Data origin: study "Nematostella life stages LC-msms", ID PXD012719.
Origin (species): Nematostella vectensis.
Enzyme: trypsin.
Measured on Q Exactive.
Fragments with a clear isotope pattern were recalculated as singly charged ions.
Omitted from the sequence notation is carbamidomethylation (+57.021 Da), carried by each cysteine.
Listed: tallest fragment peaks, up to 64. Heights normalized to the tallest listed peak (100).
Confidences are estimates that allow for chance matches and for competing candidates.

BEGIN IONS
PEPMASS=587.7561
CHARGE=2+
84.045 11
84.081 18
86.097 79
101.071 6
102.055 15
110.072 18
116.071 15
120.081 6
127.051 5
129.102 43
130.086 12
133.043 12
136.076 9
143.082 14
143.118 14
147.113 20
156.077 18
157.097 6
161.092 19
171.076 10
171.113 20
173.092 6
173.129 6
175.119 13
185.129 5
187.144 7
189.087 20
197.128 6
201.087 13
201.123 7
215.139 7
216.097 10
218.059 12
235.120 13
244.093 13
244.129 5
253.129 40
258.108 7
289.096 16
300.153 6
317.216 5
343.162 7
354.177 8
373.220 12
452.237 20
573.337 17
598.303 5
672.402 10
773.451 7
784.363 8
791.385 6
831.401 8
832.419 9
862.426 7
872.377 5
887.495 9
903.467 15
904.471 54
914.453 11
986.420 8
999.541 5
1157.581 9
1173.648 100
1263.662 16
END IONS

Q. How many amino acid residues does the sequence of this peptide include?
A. Residue count: 11.

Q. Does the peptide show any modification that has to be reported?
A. Negative.

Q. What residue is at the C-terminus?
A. That is histidine (H).

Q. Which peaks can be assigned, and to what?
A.
- 156.077: y1 +H
- 253.129: y2 +P
- 354.177: y3 +T
- 598.303: y5 +LM
- 784.363: y7 +GE
- 986.420: y9 +SD
- 189.087: b2 +ST
- 235.120: y2-H2O
- 171.076: b2-H2O
- 258.108: b3-H2O
- 161.092: a2
- 300.153: GEL internal
- 84.045: imm E-H2O
- 86.097: imm L/I
- 102.055: imm E
- 110.072: imm H

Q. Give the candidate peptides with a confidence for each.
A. STSDGELMTPH (firm)